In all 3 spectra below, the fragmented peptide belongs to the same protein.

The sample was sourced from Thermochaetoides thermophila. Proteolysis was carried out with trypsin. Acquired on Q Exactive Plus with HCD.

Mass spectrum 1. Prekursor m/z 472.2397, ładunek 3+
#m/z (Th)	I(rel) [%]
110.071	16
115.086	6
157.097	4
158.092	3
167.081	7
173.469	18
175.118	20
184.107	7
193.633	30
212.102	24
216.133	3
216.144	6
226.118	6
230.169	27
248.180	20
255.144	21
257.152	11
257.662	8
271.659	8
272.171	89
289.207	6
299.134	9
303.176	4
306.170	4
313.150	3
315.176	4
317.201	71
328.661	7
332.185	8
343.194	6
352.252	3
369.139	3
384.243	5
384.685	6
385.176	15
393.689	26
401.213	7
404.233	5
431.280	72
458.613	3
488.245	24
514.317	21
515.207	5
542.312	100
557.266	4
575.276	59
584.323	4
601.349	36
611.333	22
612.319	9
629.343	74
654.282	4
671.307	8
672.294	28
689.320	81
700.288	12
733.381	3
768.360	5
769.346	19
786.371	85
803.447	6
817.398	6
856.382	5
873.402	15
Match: (tmt)-SPQSPNSSEPR [confident]
Matched peaks: {"y1-NH3+": 158.09, "y1+": 175.12, "internal PN-CO": 184.11, "internal PN": 212.10, "internal PQ": 226.12, "tag ion": 230.17, "y2-NH3+": 255.14, "y2+": 272.17, "a1+": 289.21, "internal SPN": 299.13, "internal PQS": 313.15, "b1+": 317.20, "y7-H2O++": 384.69, "y7-NH3++": 385.18, "y7++": 393.69, "y3+": 401.21, "y4+": 488.25, "a3+": 514.32, "internal PNSSE": 515.21, "b3+": 542.31, "y5-H2O+": 557.27, "y5+": 575.28, "a4+": 601.35, "b4-H2O+": 611.33, "b4-NH3+": 612.32, "b4+": 629.34, "y6-H2O+": 671.31, "y6-NH3+": 672.29, "y6+": 689.32, "y7-H2O+": 768.36, "y7-NH3+": 769.35, "y7+": 786.37, "y8-NH3+": 856.38, "y8+": 873.40}

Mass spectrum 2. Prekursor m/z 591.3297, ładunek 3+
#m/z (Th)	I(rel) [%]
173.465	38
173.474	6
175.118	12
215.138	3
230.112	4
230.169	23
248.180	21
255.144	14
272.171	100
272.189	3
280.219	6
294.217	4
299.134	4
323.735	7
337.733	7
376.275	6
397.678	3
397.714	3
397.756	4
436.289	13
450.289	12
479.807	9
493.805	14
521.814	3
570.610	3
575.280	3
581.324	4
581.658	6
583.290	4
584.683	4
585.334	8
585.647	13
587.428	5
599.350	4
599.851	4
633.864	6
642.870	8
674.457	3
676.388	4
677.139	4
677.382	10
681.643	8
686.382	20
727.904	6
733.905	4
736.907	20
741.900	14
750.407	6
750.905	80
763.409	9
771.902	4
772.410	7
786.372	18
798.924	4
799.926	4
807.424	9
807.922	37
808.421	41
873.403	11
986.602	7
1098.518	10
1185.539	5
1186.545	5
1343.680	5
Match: (tmt)-K(tmt)SPQSPNSSEPR [confident]
Matched peaks: {"y1+": 175.12, "tag ion": 230.17, "y2-NH3+": 255.14, "y2+": 272.17, "b1++": 294.22, "internal SPN": 299.13, "b2++": 337.73, "b4++": 450.29, "b5++": 493.81, "y5+": 575.28, "p-NH3+++": 585.65, "b1+": 587.43, "b7++": 599.35, "b7++ 13C": 599.85, "b8-H2O++": 633.86, "b8++": 642.87, "b2+": 674.46, "b9-H2O++": 677.38, "b9++": 686.38, "b10-H2O++": 741.90, "b10++": 750.91, "y7+": 786.37, "y8+": 873.40, "b5+": 986.60, "y10+": 1098.52, "y11+": 1185.54, "y11+ 13C": 1186.55}

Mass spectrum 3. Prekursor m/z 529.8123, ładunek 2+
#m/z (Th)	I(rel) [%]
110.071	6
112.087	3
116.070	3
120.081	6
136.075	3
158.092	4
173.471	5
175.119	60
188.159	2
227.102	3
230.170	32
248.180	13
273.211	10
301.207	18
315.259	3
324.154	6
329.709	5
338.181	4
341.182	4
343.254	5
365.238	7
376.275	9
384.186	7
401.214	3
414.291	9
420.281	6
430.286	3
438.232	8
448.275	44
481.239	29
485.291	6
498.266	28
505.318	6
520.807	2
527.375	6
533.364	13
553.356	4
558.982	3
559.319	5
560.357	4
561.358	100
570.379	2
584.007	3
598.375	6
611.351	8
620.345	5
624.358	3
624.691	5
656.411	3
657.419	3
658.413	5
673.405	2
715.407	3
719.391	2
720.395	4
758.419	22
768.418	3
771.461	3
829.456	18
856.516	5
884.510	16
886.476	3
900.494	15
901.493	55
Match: (tmt)-AFLPPER [fairly confident]
Matched peaks: {"immonium R-NH3": 112.09, "immonium F": 120.08, "y1-NH3+": 158.09, "y1+": 175.12, "internal PE": 227.10, "tag ion": 230.17, "a1+": 273.21, "b1+": 301.21, "internal PPE": 324.15, "y3-NH3+": 384.19, "y3+": 401.21, "a2+": 420.28, "b2+": 448.28, "y4-NH3+": 481.24, "y4+": 498.27, "p-H2O++": 520.81, "a3+": 533.36, "b3+": 561.36, "y5+": 611.35, "b4+": 658.41, "y6+": 758.42, "a6+": 856.52, "b6+": 884.51}

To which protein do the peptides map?
Thiosulfate sulfurtransferase-like protein (CTHT_0048050, G0SAW7, Chaetomium thermophilum).

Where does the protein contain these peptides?
KSPQSPNSSEPR (61-72), SPQSPNSSEPR (62-72), AFLPPER (275-281).

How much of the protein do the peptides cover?
covered=19; length=350 residues; coverage=5%